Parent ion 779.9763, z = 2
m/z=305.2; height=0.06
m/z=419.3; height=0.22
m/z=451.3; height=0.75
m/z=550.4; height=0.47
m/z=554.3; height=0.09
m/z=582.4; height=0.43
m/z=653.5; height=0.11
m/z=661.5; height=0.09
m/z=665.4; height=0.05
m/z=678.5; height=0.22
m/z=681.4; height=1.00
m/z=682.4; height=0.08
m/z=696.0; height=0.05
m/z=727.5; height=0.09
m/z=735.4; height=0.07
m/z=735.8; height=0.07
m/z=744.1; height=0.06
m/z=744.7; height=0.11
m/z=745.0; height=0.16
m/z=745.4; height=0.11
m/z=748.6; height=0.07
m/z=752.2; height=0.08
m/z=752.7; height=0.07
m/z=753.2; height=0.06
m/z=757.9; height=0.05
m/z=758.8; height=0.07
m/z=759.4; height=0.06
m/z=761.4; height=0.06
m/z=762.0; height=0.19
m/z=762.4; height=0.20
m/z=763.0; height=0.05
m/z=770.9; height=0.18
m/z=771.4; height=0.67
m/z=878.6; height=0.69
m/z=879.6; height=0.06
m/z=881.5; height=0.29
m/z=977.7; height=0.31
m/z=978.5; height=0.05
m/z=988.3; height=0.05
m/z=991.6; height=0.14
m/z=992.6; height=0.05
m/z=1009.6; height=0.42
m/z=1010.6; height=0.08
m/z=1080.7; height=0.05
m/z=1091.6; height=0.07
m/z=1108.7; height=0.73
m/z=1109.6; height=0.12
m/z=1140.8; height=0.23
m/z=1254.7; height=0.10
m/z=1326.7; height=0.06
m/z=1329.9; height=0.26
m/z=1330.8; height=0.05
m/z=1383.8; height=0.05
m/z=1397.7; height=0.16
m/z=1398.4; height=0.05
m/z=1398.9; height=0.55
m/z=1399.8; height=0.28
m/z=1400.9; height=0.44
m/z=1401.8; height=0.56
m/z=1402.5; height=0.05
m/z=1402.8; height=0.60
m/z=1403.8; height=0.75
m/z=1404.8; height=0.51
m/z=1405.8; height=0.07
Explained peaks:
* 419.3 = b1+
* 451.3 = y1+
* 550.4 = y2+
* 554.3 = a2+
* 582.4 = b2+
* 653.5 = a3+
* 661.5 = y3-NH3+
* 678.5 = y3+
* 681.4 = b3+
* 682.4 = b3+ 13C
* 762.4 = b4-H2O+ or y4-NH3+
* 771.4 = prec-H2O++
* 878.6 = y5+
* 879.6 = y5+ 13C
* 881.5 = b5+
* 977.7 = y6+
* 978.5 = y6+ 13C
* 991.6 = b6-H2O+
* 1009.6 = b6+
* 1010.6 = b6+ 13C
* 1080.7 = a7+
* 1091.6 = b7-NH3+
* 1108.7 = b7+
* 1109.6 = b7+ 13C
* 1140.8 = y7+
Candidates, best first:
#1 [+304.2071]-NYVVTQVK[+304.2071] (confidence 99%)
Modified residues: a TMTpro tag on the N-terminus and a TMTpro tag on K8; Precursor error: +0.3 ppm; From protein: Phage tail sheath protein FI (KY5_5461c, A0A291QFI6); Residues: 173-180; Protein's organism: Streptomyces formicae; Observed mass: 1557.938 Da

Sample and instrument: Species: Streptomyces formicae. Sample conditions: material: whole-cell biomass; medium: SFM agar; time: 5 days growth. The protein sample was treated with trypsin for digestion. Precursors were fragmented using CID; instrument: Orbitrap Eclipse. Expect fragment mass errors of up to 0.5 m/z.